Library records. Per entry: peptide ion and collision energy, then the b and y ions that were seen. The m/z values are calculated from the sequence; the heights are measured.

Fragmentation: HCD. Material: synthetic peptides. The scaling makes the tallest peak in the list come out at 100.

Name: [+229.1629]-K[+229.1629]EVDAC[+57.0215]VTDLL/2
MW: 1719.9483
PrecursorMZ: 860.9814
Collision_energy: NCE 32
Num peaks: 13
245.186 3 y2
501.305 3 b5++
581.321 26 b6++
587.428 1 b1
630.855 18 b7++
681.379 11 b8++
716.471 1 b2
738.892 100 b9++
795.434 13 b10++
930.566 3 b4
1001.603 1 b5
1161.634 2 b6
1260.702 1 b7

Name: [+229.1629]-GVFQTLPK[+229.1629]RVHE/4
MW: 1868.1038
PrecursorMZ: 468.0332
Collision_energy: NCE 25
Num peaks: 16
148.060 4 y1
287.192 1 b1
332.205 5 y6+++
369.899 2 y7+++
386.260 25 b2
403.582 3 y8+++
446.268 2 y9+++
497.803 100 y6++
529.005 4 b10+++
533.328 19 b3
554.345 16 y7++
574.691 13 b11+++
604.869 48 y8++
661.387 9 b4
668.899 10 y9++
762.435 11 b5

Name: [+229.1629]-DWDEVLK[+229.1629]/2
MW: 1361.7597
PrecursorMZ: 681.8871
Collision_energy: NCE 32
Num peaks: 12
345.197 71 b1
376.276 64 y1
489.360 46 y2
531.276 15 b2
588.428 31 y3
646.303 100 b3
717.471 70 y4
775.346 57 b4
832.498 27 y5
874.414 56 b5
987.498 37 b6
1018.577 42 y6

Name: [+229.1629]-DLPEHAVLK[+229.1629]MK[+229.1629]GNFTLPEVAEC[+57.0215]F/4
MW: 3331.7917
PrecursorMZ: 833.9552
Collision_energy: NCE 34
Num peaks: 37
166.086 16 y1
326.117 50 y2
345.197 18 b1
411.221 11 b5++
446.740 12 b6++
455.159 2 y3
458.281 15 b2
487.966 2 b9+++
496.274 4 b7++
555.334 1 b3
625.265 1 y5
650.732 8 b11+++
669.739 2 b12+++
684.377 11 b4
707.753 9 b13+++
731.445 8 b9++
756.776 20 b14+++
790.459 65 b15+++
796.965 2 b10++
821.435 3 b5
828.154 100 b16+++
851.360 2 y7
860.504 7 b17+++
892.473 3 b6
903.519 100 b18+++
936.541 30 b19+++
960.220 20 b20+++
975.594 2 b11++
991.541 2 b7
1003.235 12 b21+++
1004.105 1 b12++
1061.126 3 b13++
1104.625 2 b8
1134.661 3 b14++
1185.185 5 b15++
1241.727 10 b16++
1354.774 2 b18++

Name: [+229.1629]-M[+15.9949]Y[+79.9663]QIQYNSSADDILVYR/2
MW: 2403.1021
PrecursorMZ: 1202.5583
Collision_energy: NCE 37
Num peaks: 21
175.119 45 y1
338.182 26 y2
377.206 10 b1
437.251 16 y3
550.335 20 y4
620.235 4 b2
663.419 100 y5
748.294 10 b3
778.446 60 y6
861.378 8 b4
893.473 8 y7
964.510 10 y8
989.436 9 b5
1051.542 14 y9
1138.574 15 y10
1152.500 6 b6
1252.617 16 y11
1415.680 21 y12
1543.739 16 y13
1656.823 10 y14
1784.881 3 y15

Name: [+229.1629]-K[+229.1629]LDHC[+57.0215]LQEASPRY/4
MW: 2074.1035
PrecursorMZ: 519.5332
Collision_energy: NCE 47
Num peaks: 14
182.081 1 y1
294.218 3 b1++
318.204 3 b4+++
350.760 3 b2++
408.273 100 b3++
435.235 4 y3
476.803 14 b4++
522.267 3 y4
556.818 3 b5++
587.428 1 b1
593.304 5 y5
722.347 3 y6
815.539 3 b3
850.405 2 y7

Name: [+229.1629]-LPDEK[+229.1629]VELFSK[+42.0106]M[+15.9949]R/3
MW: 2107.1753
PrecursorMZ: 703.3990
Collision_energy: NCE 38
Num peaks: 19
175.119 25 y1
343.254 100 b1
440.307 1 b2
521.321 12 b5++
555.334 35 b3
570.855 9 b6++
579.292 1 y4
635.376 24 b7++
684.377 4 b4
691.918 14 b8++
712.910 1 y9++
726.360 1 y5
765.453 9 b9++
777.432 5 y10++
808.969 8 b10++
839.444 1 y6
883.471 7 y12++
894.021 4 b11++
967.539 2 b12++

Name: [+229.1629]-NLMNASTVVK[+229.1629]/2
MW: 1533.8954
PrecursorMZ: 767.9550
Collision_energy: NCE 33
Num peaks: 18
344.213 73 b1
376.276 100 y1
457.297 64 b2
475.344 51 y2
574.413 21 y3
588.338 44 b3
675.460 20 y4
702.381 35 b4
762.492 35 y5
773.418 29 b5
833.529 20 y6
860.450 18 b6
947.572 29 y7
961.497 17 b7
1060.566 20 b8
1078.613 24 y8
1159.634 19 b9
1191.697 11 y9

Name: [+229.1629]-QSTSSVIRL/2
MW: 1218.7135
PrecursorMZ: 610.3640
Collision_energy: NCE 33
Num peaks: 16
132.102 3 y1
288.203 8 y2
358.229 43 b1
401.287 5 y3
445.261 9 b2
500.355 2 y4
544.817 100 b8++
546.308 10 b3
587.388 6 y5
633.341 9 b4
674.420 7 y6
720.373 27 b5
775.467 8 y7
819.441 45 b6
862.499 32 y8
932.525 20 b7